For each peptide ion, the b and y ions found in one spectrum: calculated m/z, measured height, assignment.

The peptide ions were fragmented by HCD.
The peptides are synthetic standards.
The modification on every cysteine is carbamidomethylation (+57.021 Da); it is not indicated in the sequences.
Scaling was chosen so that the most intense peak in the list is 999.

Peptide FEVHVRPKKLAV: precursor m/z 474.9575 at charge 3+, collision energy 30
118.086	110	y1
189.123	100	y2
277.118	420	b2
302.207	20	y3
376.187	20	b3
384.711	60	b6^2+
406.279	60	y7^2+
455.813	140	y8^2+
513.246	40	b4
524.343	579	y9^2+
561.333	40	b9^2+
573.877	999	y10^2+
612.314	10	b5
617.875	70	b10^2+
638.398	569	y11^2+
653.393	110	b11^2+
655.450	50	y6
811.551	20	y7
910.620	40	y8

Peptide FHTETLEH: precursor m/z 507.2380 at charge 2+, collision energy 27
156.077	739	y1
285.135	989	b2
386.182	90	b3
398.203	50	y3
433.704	619	y7^2+
499.251	100	y4
515.225	40	b4
616.273	40	b5
628.294	120	y5
729.341	999	y6
858.399	140	b7
866.400	20	y7

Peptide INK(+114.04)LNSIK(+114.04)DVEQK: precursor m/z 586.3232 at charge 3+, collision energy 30
147.113	230	y1
228.134	220	b2
275.171	280	y2
392.719	70	b6^2+
404.214	210	y3
430.727	300	y6^2+
470.272	350	b3
487.269	140	y7^2+
503.282	240	y4
530.785	150	y8^2+
570.330	30	b8^2+
583.356	140	b4
587.807	130	y9^2+
618.309	669	y5
644.349	110	y10^2+
697.399	100	b5
765.418	799	y11^2+
784.431	290	b6
822.439	799	y12^2+
860.447	999	y6
897.515	90	b7
973.531	130	y7
1060.563	170	y8
1174.606	200	y9
1287.690	120	y10

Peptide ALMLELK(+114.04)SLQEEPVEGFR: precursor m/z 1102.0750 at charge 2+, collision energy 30
175.119	180	y1
185.128	130	b2
316.169	420	b3
379.209	360	y3
429.253	170	b4
508.251	150	y4
558.296	410	b5
671.380	210	b6
704.373	879	y6
766.889	80	y12^2+
833.415	340	y7
913.518	320	b7
962.458	500	y8
1010.014	110	y16^2+
1090.516	519	y9
1203.600	340	y10
1290.632	999	y11
1532.770	400	y12
1645.854	150	y13
1774.897	70	y14

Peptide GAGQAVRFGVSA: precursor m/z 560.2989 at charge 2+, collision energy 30
129.066	230	b2
177.087	999	y2
186.087	420	b3
276.155	40	y3
314.146	110	b4
385.183	90	b5
422.725	80	b9^2+
467.759	30	y9^2+
472.259	40	b10^2+
480.245	60	y5
484.251	40	b6
496.270	30	y10^2+
515.775	50	b11^2+
636.346	410	y6
640.353	150	b7
735.415	569	y7
787.421	100	b8
806.452	969	y8
844.442	230	b9
934.510	90	y9
943.511	629	b10
991.532	220	y10

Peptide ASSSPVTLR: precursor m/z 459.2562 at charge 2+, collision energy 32
159.076	240	b2
175.119	90	y1
288.203	30	y2
293.190	629	y5^2+
336.706	60	y6^2+
389.251	200	y3
488.319	200	y4
585.372	999	y5
672.404	260	y6
759.436	490	y7
846.468	90	y8

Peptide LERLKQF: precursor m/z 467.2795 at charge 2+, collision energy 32
166.086	410	y1
243.134	50	b2
294.145	80	y2
320.711	60	b5^2+
384.740	659	b6^2+
399.235	190	b3
410.737	30	y6^2+
512.319	150	b4
640.414	999	b5
691.425	90	y5
768.473	110	b6
820.468	170	y6

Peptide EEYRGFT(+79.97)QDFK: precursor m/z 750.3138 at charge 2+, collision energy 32
147.113	350	y1
259.092	60	b2
294.181	999	y2
409.208	130	y3
537.267	50	y4
578.257	80	b4
621.271	50	y9^2+
635.278	30	b5
782.347	120	b6
922.371	20	y7
1206.446	90	b9
1353.515	20	b10

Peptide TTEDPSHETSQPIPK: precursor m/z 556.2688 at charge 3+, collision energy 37
147.113	130	y1
203.103	220	b2
244.166	999	y2
357.250	10	y3
447.172	10	b4
454.302	80	y4
518.775	80	y9^2+
562.291	30	y10^2+
610.817	130	y11^2+
668.331	30	y12^2+
669.393	20	y6
732.852	20	y13^2+
768.316	50	b7
770.441	70	y7
783.376	10	y14^2+
897.358	20	b8
899.483	70	y8
1036.542	30	y9
1123.574	20	y10
1213.497	20	b11

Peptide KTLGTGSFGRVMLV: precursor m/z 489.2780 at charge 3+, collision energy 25
118.086	280	y1
231.170	140	y2
323.182	10	b7^2+
411.239	30	y7^2+
503.277	30	b10^2+
552.812	180	b11^2+
558.325	30	b6
617.380	10	y5
618.332	679	b12^2+
618.842	450	y12^2+
645.357	50	b7
674.402	110	y6
674.874	999	b13^2+
821.470	40	y7

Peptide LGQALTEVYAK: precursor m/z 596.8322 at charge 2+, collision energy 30
147.113	100	y1
171.113	180	b2
218.150	150	y2
299.171	509	b3
355.690	10	y6^2+
370.208	250	b4
381.213	320	y3
480.282	170	y4
483.293	50	b5
511.779	30	y9^2+
609.324	260	y5
710.372	889	y6
823.456	749	y7
894.493	999	y8
1022.552	90	y9
1079.573	450	y10

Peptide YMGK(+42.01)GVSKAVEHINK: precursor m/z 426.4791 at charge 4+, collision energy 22
147.113	10	y1
261.156	20	y2
295.111	70	b2
374.240	20	y3
451.261	50	y12^3+
470.268	999	y13^3+
511.299	20	y4
513.291	40	y9^2+
513.949	519	y14^3+
562.825	20	y10^2+
591.336	300	y11^2+
640.341	30	y5
676.388	10	y12^2+
704.899	70	y13^2+
810.447	10	y7

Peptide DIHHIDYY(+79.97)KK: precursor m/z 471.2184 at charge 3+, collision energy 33
147.113	190	y1
229.118	130	b2
252.122	90	b4^2+
275.208	180	y2
308.664	50	b5^2+
341.154	350	y4^2+
366.177	659	b3
398.667	100	y5^2+
455.210	80	y6^2+
503.236	440	b4
518.237	260	y3
523.739	599	y7^2+
592.268	999	y8^2+
681.301	420	y4
731.347	70	b6
796.328	470	y5
909.412	280	y6
1046.471	50	y7